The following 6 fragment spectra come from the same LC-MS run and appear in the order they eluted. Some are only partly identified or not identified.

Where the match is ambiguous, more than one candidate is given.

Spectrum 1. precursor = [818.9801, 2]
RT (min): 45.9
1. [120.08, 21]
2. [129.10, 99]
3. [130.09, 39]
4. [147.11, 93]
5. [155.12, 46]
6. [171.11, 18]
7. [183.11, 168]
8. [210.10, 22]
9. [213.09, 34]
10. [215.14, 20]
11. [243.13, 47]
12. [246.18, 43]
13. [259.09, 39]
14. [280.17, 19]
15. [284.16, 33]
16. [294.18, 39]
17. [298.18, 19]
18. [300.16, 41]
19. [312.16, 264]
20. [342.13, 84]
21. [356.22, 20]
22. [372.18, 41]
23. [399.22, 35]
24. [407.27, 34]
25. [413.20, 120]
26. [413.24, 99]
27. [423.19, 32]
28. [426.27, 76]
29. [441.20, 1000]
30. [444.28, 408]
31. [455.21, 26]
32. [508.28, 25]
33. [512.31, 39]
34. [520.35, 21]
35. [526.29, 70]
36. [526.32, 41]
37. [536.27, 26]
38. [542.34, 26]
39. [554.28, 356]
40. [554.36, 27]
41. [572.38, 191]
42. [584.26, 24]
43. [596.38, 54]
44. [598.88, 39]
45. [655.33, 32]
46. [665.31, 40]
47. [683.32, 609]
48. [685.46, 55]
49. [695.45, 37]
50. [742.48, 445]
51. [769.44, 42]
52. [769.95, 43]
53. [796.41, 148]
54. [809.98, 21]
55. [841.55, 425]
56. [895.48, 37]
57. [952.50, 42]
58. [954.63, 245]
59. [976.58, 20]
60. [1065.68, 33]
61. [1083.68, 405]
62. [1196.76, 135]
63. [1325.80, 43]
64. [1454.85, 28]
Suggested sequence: [Delta:H(2)C(2)]-VGEEIEIVGIKPTVK, probability 0.80; alternatively another sequence or form, probability 0.20
Peak assignments: 129.10 y_1-H2O, 130.09 y_1-NH3, 147.11 y_1, 155.12 a_2, 171.11 GI internal, 183.11 b_2, 215.14 EI-CO internal, 243.13 EI internal, 246.18 y_2, 259.09 EE internal, 280.17 PTV-H2O internal, 284.16 a_3, 298.18 PTV internal, 312.16 b_3, 356.22 IEI internal, 372.18 EEI internal, 399.22 EIVG internal, 413.20 a_4, 423.19 b_4-H2O, 426.27 y_4-H2O, 441.20 b_4, 444.28 y_4, 526.29 a_5, 536.27 b_5-H2O, 542.34 y_10²⁺, 554.28 b_5, 554.36 y_5-H2O, 572.38 y_5, 598.88 y_11²⁺, 655.33 a_6, 665.31 b_6-H2O, 683.32 b_6, 685.46 y_6, 742.48 y_7, 796.41 b_7, 809.98 precursor-H2O²⁺, 841.55 y_8, 895.48 b_8, 952.50 b_9, 954.63 y_9, 1083.68 y_10, 1196.76 y_11, 1325.80 y_12, 1454.85 y_13

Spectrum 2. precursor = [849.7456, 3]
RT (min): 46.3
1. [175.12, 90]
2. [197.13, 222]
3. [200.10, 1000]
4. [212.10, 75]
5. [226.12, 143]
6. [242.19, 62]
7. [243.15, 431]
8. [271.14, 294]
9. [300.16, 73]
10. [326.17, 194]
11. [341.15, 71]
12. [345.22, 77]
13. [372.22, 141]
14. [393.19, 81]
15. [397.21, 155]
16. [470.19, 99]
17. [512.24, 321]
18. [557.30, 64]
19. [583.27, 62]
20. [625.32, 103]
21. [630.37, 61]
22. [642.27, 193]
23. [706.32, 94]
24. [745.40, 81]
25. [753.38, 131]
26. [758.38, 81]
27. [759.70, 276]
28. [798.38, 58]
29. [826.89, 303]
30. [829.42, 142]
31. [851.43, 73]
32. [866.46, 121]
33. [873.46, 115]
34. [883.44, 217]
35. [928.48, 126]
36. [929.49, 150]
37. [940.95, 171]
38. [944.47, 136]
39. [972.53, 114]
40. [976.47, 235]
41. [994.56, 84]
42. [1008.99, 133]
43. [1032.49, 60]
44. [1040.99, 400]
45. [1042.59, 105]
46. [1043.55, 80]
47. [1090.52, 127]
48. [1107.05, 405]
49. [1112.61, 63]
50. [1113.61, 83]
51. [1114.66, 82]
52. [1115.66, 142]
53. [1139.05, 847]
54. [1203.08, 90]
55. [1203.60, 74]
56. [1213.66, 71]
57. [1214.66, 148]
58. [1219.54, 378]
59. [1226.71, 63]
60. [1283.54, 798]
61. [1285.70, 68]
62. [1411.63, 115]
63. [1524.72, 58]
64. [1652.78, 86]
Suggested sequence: AAGAPVEADIGALKPGEM[Oxidation]MTVEW[Dioxidation]R, probability 0.45; alternatively AAGAPVEADIGALKPGEMM[Oxidation]TVEW[Dioxidation]R, probability 0.40
The peaks do not settle the modification site.
Peak assignments under the best match: 175.12 y_1, 197.13 PV internal, 200.10 b_3, 226.12 GAP internal, 242.19 LK internal, 243.15 a_4, 271.14 b_4, 300.16 VEA internal, 326.17 PVE internal, 393.19 y_2, 397.21 APVE internal, 512.24 PVEAD internal, 625.32 PVEADI internal, 642.27 y_10²⁺, 706.32 y_11²⁺, 798.38 y_13²⁺, 826.89 y_14²⁺, 851.43 y_15-CH4SO²⁺, 883.44 y_15²⁺, 940.95 y_16²⁺, 944.47 y_17-CH4SO²⁺, 976.47 y_17²⁺, 1008.99 y_18-CH4SO²⁺, 1040.99 y_18²⁺, 1090.52 y_19²⁺, 1107.05 y_20-CH4SO²⁺, 1139.05 y_20²⁺, 1203.08 y_22²⁺, 1219.54 y_10-CH4SO, 1283.54 y_10, 1411.63 y_11, 1524.72 y_12, 1652.78 y_14

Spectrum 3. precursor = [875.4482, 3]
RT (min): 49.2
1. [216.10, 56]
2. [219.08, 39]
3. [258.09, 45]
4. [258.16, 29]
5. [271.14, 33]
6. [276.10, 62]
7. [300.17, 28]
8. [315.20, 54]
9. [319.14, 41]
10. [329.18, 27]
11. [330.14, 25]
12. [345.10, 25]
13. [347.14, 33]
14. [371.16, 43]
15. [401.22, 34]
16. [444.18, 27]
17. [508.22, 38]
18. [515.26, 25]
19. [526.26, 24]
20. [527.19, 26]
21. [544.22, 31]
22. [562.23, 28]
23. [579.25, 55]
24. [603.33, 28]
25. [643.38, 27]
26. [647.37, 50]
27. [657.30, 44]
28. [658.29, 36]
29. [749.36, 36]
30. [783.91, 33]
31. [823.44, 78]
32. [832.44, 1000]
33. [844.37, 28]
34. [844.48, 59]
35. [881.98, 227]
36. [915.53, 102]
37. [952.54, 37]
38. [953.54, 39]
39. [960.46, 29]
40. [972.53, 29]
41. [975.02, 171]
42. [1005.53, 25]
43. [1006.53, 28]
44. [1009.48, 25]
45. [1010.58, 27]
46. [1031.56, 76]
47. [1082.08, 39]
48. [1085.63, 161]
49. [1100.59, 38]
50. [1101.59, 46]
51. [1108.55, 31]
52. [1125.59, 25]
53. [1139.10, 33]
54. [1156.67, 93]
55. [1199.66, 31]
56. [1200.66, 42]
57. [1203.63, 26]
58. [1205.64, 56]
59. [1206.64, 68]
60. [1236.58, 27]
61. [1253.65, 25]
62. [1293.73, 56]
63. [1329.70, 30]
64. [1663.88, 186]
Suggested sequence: MSGANTLWVPGTDHAGIATQIVVER with an M+1 precursor, probability 0.95; alternatively M[Oxidation]AGANTLWVPGTDHAGIATQIVVER with an M+1 precursor, probability 0.05
Another sequence also explains some of the peaks.
Molecular formula: C114H183N33O36S; Share of listed intensity explained: 76%
Peak assignments under the best match: 216.10 NT internal, 219.08 b_2, 258.09 b_3-H2O, 276.10 b_3, 300.17 LW internal, 319.14 a_4, 329.18 NTL internal, 330.14 SGAN internal, 347.14 b_4, 371.16 PGTD internal, 401.22 TLW internal, 508.22 PGTDH internal, 515.26 NTLW internal, 544.22 b_6-H2O, 562.23 b_6, 579.25 PGTDHA internal, 647.37 y_12²⁺, 657.30 b_7-H2O, 658.29 b_7-NH3, 783.91 y_15²⁺, 823.44 y_16-H2O²⁺, 832.44 y_16²⁺, 844.37 b_8-NH3, 844.48 y_7, 881.98 y_17²⁺, 915.53 y_8, 960.46 b_9, 975.02 y_18²⁺, 1031.56 y_19²⁺, 1082.08 y_20²⁺, 1085.63 y_10, 1139.10 y_21²⁺, 1156.67 y_11, 1293.73 y_12, 1663.88 y_16

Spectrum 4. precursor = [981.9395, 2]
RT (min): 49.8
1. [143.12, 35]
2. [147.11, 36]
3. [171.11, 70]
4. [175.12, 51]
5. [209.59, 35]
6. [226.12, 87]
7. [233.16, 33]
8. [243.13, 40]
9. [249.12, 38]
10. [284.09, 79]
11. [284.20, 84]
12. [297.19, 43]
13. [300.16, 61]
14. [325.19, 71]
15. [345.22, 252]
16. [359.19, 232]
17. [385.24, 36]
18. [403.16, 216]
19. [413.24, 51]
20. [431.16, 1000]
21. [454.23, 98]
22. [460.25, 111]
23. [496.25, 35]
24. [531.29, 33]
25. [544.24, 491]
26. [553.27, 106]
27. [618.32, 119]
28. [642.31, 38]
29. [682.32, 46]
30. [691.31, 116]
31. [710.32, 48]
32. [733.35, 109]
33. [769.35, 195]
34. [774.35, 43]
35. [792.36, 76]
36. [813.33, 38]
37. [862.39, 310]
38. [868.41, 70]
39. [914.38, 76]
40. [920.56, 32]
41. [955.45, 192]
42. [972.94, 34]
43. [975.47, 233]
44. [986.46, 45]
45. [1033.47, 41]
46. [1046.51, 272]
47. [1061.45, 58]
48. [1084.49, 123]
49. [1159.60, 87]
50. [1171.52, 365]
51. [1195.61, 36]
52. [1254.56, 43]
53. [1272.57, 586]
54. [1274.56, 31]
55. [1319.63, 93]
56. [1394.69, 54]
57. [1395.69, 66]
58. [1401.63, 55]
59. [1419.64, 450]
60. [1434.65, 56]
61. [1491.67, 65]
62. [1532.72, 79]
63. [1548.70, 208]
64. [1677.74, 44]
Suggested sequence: AN[Ammonia-loss]DFLFTSESVSEGHPDK, probability 0.70; alternatively another sequence or form, probability 0.30
Peak assignments: 147.11 y_1, 249.12 FT internal, 284.09 b_3, 359.19 y_3, 403.16 a_4, 431.16 b_4, 496.25 y_4, 544.24 b_5, 553.27 y_5, 682.32 y_6, 691.31 b_6, 710.32 y_13²⁺, 769.35 y_7, 774.35 b_7-H2O, 792.36 b_7, 868.41 y_8, 955.45 y_9, 972.94 precursor-H2O²⁺, 1084.49 y_10, 1171.52 y_11, 1254.56 y_12-H2O, 1272.57 y_12, 1401.63 y_13-H2O, 1419.64 y_13, 1532.72 y_14

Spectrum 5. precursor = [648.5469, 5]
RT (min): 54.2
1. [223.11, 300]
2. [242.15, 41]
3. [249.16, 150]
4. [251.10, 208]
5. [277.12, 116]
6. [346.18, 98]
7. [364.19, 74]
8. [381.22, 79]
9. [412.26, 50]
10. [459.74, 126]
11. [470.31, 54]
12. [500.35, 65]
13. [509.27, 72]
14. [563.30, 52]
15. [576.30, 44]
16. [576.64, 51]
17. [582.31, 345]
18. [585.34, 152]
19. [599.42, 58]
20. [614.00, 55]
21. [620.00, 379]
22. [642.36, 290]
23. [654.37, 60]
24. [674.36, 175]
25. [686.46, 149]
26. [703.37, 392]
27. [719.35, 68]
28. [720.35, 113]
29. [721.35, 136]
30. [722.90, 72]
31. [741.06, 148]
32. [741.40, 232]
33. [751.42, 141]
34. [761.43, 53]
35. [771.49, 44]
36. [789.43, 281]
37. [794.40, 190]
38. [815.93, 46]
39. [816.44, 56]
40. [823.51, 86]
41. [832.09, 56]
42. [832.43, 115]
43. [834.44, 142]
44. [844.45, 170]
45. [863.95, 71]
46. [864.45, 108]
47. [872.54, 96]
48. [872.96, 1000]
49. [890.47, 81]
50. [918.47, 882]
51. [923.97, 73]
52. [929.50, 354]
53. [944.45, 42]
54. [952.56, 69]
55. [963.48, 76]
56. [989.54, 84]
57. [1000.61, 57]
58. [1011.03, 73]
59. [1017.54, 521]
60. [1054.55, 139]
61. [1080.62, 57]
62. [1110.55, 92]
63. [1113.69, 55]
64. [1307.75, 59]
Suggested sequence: VRLTN[Deamidated]GFEVISYIGGEGHNLQEHSVVLIR with an M+1 precursor, probability 0.90
Molecular formula: C144H229N41O44; Share of listed intensity explained: 82%
Peak assignments: 223.11 SY-CO internal, 242.15 LQ internal, 251.10 SY internal, 277.12 FE internal, 346.18 ISY-H2O internal, 364.19 ISY internal, 412.26 y_7²⁺, 459.74 b_8²⁺, 470.31 b_4, 500.35 y_4, 509.27 b_9²⁺, 563.30 y_15³⁺, 582.31 y_16³⁺, 585.34 b_5, 599.42 y_5, 620.00 y_17³⁺, 642.36 b_6, 654.37 y_11²⁺, 674.36 y_18³⁺, 686.46 y_6, 703.37 y_19³⁺, 722.90 y_12²⁺, 741.06 y_20³⁺, 741.40 y_20³⁺ M+1, 751.42 y_13²⁺, 761.43 a_7, 789.43 b_7, 815.93 y_14²⁺, 816.44 y_14²⁺ M+1, 823.51 y_7, 844.45 y_15²⁺, 863.95 y_16-H2O²⁺, 864.45 y_16-NH3²⁺, 872.96 y_16²⁺, 890.47 a_8, 918.47 b_8, 929.50 y_17²⁺, 952.56 y_8, 989.54 a_9, 1011.03 y_18²⁺, 1017.54 b_9, 1054.55 y_19²⁺, 1080.62 y_9, 1307.75 y_11

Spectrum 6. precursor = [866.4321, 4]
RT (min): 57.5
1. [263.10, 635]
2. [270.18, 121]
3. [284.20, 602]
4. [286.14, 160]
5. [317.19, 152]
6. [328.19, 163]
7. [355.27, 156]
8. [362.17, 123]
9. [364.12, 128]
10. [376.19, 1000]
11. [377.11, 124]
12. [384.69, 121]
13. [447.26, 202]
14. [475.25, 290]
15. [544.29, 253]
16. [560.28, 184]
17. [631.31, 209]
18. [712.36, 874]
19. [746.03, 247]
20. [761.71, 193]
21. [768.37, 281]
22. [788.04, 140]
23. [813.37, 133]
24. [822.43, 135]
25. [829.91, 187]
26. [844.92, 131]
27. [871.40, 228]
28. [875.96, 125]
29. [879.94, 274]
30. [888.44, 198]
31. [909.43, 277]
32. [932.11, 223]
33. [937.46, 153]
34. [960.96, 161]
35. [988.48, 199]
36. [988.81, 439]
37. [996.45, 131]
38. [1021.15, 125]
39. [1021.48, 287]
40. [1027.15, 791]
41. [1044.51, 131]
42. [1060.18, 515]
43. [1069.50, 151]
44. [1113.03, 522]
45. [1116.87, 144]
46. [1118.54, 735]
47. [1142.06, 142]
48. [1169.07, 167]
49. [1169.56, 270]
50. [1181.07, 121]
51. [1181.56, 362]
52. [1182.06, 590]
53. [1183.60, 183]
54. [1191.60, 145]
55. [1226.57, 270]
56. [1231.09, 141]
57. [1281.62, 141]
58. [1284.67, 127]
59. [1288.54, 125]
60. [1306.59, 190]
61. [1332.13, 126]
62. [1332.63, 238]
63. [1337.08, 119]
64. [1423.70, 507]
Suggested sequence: LGVVNGLM[Oxidation]TTVHSYTN[Deamidated]DQVLTDVYHEDLRR, probability 0.90
Molecular formula: C149H236N42O51S; Share of listed intensity explained: 21%
Peak assignments: 270.18 b_3, 544.29 y_8²⁺, 788.04 y_19³⁺, 822.43 y_13²⁺, 879.94 y_14²⁺, 888.44 y_22³⁺, 937.46 y_15²⁺, 1069.50 y_17²⁺, 1113.03 y_18²⁺, 1181.56 y_19²⁺, 1182.06 y_19²⁺ M+1, 1231.09 y_20²⁺, 1281.62 y_21²⁺, 1332.13 y_22²⁺, 1332.63 y_22²⁺ M+1

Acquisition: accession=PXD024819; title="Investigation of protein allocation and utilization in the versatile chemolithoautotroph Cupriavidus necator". Species: Cupriavidus necator H16. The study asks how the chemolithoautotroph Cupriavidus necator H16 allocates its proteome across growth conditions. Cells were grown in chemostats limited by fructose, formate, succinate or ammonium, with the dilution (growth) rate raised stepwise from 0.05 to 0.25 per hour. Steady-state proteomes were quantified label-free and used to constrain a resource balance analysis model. Sample conditions: strain: H16 (DSM 428); genome: GCA_000009285.2; material: whole cells; setting: chemostat steady state; medium: minimal medium, ammonium limitation (fructose carbon source); dilution rate: 0.20 per hour. For digestion, trypsin was used. Setup: Q Exactive HF, HCD.